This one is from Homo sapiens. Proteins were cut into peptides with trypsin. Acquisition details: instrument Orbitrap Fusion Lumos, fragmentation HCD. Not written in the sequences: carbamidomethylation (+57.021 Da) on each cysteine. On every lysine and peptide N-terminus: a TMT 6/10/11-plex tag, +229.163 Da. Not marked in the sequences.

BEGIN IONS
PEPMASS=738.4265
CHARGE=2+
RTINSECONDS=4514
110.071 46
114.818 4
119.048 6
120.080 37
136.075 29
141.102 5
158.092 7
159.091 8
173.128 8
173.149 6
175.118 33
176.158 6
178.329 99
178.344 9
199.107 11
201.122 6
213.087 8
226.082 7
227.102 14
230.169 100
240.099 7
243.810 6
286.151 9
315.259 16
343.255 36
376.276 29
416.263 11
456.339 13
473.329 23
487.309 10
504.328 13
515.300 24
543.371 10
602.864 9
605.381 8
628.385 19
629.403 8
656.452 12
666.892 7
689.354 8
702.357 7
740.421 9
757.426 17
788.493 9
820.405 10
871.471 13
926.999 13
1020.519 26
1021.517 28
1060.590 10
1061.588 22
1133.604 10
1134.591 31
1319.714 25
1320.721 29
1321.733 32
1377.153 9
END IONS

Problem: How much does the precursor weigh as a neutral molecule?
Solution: 1474.838 Da, which is the difference m/z − 1.00728 multiplied by 2.

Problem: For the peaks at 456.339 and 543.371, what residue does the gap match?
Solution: The spacing of 87.032 matches serine (S), whose residue mass is 87.032.

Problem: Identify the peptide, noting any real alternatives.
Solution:
1. LISLMSGELQR	99%

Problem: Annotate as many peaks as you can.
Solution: 158.09 -> y1-NH3, 175.12 -> y1, 230.17 -> intact tag, 286.15 -> y2-NH3, 315.26 -> a1, 343.26 -> b1, 416.26 -> y3, 456.34 -> b2, 543.37 -> b3, 656.45 -> b4, 689.35 -> y6, 820.41 -> y7, 1020.52 -> y9, 1021.52 -> y9 M+1, 1060.59 -> b8, 1133.60 -> y10
Probable co-eluting peptide: DGLLENQTPEFFQDVCKPK, 4+, precursor 738.90. Ions: 376.28 -> y1, 473.33 -> y2, 515.30 -> b3, 628.39 -> b4, 757.43 -> b5, 871.47 -> b6